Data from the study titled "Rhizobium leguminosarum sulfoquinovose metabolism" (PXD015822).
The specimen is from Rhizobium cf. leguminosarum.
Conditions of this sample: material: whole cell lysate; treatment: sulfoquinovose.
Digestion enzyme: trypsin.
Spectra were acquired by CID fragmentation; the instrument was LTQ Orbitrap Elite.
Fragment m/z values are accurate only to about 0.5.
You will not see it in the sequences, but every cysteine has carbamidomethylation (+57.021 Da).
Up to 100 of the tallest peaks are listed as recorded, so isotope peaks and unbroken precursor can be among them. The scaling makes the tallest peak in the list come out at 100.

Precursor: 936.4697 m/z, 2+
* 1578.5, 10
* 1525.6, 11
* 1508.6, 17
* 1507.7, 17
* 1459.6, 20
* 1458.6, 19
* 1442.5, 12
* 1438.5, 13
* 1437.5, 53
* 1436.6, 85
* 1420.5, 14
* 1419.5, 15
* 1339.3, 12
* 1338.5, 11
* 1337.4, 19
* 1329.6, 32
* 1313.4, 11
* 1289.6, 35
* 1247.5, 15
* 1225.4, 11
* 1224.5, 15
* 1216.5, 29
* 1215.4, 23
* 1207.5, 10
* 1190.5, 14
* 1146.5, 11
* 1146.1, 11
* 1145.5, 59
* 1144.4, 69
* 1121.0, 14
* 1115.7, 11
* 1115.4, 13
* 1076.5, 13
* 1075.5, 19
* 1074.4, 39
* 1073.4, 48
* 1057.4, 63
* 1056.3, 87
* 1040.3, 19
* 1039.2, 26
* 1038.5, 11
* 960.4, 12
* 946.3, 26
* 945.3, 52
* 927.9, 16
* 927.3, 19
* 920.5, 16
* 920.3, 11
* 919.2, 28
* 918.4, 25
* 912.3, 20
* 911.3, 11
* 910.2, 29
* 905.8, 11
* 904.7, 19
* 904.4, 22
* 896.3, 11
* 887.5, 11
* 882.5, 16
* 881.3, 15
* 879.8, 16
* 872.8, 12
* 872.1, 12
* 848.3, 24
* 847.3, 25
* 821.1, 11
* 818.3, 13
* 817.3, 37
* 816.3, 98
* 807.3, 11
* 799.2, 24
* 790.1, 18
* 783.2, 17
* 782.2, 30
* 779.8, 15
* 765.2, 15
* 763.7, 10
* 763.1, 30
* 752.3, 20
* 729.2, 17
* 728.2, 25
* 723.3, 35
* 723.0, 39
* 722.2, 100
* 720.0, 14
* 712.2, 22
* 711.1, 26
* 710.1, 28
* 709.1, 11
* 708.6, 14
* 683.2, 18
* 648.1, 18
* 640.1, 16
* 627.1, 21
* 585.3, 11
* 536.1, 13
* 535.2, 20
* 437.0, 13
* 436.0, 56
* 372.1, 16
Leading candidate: AGWVENAAQEPALVAAM[+15.9949]K (prob. 99%)
Chemical formula: C82H130N22O26S
Mass error: +0.1 ppm
Bonds covered: 11 of 17
Observed mass: 1870.925 Da
Residues whose order the peaks leave open: A1-V4, P11-A12, A16-K18
Fragment assignments:
  436.0 y4
  437.0 y4 M+1
  535.2 y5
  640.1 b6-17
  648.1 y6
  710.1 b7-18
  728.2 b7
  782.2 b8-17
  783.2 b8-17 M+1
  799.2 b8
  816.3 y8
  817.3 y8 M+1
  945.3 y9
  946.3 y9 M+1
  1056.3 b10
  1057.4 b10 M+1
  1073.4 y10
  1074.4 y10 M+1
  1144.4 y11
  1145.5 y11 M+1
  1215.4 y12
  1224.5 b12
  1225.4 b12 M+1
  1329.6 y13
  1436.6 b14
  1437.5 b14 M+1
  1458.6 y14
  1459.6 y14 M+1
  1507.7 b15
  1508.6 b15 M+1